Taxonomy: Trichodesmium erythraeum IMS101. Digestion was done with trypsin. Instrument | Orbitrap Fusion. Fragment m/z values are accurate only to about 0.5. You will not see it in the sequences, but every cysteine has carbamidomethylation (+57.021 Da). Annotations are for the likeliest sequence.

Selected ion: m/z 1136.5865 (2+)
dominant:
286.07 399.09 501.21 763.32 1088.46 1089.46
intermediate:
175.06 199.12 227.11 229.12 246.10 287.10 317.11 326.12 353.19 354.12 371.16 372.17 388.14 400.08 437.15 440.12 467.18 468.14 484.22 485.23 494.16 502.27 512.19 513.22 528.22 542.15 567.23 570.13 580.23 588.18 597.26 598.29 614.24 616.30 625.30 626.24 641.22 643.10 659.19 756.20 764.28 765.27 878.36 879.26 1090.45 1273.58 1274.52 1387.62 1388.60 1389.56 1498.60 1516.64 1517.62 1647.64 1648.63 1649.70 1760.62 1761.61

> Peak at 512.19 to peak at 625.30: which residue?
Spacing 113.11 -> leucine or isoleucine (L/I), residue mass 113.08.

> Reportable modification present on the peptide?
Modifications to report: none.

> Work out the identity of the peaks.
175.06 is y1; 246.10 is y2; 317.11 is y3; 388.14 is y4; 501.21 is y5; 616.30 is y6; 763.32 is y7; 878.36 is y8; 1088.46 is y10; 1273.58 is y12; 1387.62 is y13; 1516.64 is y14; 1647.64 is y15; 286.07 is b3; 399.09 is b4; 512.19 is b5; 625.30 is b6; 229.12 is y2-NH3; 598.29 is y6-H2O; 1498.60 is y14-H2O; 494.16 is b5-H2O; 597.26 is a6; 371.16 is a4 or y4-NH3; 484.22 is a5 or y5-NH3; 400.08 is b4+i; 502.27 is y5+i; 513.22 is b5+i; 764.28 is y7+i; 879.26 is y8+i; 1089.46 is y10+i; 1274.52 is y12+i; 1388.60 is y13+i; 1517.62 is y14+i

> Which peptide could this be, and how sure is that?
LGDILLMENGQPLDFDLAAAR (very strong, 99%)

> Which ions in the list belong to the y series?
y1, y2, y3, y4, y5, y6, y7, y8, y10, y12, y13, y14 and y15.